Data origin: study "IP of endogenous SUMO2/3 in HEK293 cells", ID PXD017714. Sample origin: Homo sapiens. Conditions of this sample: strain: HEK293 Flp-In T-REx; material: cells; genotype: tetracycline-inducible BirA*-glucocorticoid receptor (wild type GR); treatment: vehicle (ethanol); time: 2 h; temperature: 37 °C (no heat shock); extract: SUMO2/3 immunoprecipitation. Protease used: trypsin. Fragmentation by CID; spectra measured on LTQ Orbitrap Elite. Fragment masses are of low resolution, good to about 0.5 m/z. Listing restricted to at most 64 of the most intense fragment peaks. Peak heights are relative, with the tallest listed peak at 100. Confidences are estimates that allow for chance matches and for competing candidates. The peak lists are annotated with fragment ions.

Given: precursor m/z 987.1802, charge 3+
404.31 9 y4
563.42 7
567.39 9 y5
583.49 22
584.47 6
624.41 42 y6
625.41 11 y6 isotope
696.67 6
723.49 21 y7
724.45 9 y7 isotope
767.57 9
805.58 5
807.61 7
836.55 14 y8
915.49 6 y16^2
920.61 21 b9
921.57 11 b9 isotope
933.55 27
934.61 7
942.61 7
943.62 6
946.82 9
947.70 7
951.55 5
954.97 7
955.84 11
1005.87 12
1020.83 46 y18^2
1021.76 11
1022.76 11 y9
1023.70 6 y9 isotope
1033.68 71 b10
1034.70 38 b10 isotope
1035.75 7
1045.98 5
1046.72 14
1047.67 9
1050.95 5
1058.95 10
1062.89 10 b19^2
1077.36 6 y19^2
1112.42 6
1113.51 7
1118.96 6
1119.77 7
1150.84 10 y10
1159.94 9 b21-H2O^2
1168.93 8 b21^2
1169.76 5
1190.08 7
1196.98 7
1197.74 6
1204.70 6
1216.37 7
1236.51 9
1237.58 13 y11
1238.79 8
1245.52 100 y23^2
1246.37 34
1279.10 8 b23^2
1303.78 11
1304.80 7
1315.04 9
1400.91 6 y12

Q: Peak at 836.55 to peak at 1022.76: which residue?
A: The residue matching the gap of 186.21 is tryptophan (W), residue mass 186.08.

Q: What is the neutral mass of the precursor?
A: A neutral mass of 2958.519 Da follows from (m/z − 1.00728) × 3.

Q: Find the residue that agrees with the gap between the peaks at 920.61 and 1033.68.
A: The spacing comes out at 113.07. That corresponds to leucine or isoleucine (L/I), residue mass 113.08.

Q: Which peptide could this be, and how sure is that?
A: DLELPPAALIPSENVYSQWLVGYAASR [0.99]

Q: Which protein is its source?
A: B-cell lymphoma/leukemia 11B (BCL11B, Q9C0K0), residues 693 to 719.